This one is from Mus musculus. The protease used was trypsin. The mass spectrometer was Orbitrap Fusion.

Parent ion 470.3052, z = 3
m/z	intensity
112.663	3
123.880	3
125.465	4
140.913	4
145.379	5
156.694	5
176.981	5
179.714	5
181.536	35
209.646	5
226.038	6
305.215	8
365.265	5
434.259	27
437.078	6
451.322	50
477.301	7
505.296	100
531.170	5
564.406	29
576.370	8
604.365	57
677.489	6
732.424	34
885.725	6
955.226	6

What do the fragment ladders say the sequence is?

Precursor m/z 470.3052, charge 3+, neutral mass 1407.894 Da.

The y ions, taken from the C-terminus, build up from water plus a proton (19.018):
y1 451.322: +432.304 = K(+304.21)
y2 564.406: +113.084 = L/I
y3 677.489: +113.083 = L/I
Between the last y ion and the whole peptide (MH+): 731.41 = unidentified residues

b series | from N-terminus | start H+ (1.007):
b1 434.259: +433.252 = E with the terminal +304.21
b2 505.296: +71.037 = A
b3 604.365: +99.069 = V
b4 732.424: +128.059 = Q
MH+ - H2O - last b ion: 658.47 = unidentified residues

The match is the peptide [+304.2071]-EAVQLLK[+304.2071]. Its calculated mass is 1407.895 Da. The masses do not tell L from I, so that choice is not read from the ladders.

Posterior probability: 0.98
What each peak is:
505.30  b(2)
604.37  b(3)
451.32  y(1)
732.42  b(4)
564.41  y(2)
434.26  b(1)
305.22  cleaved tag
576.37  a(3)
477.30  a(2)
677.49  y(3)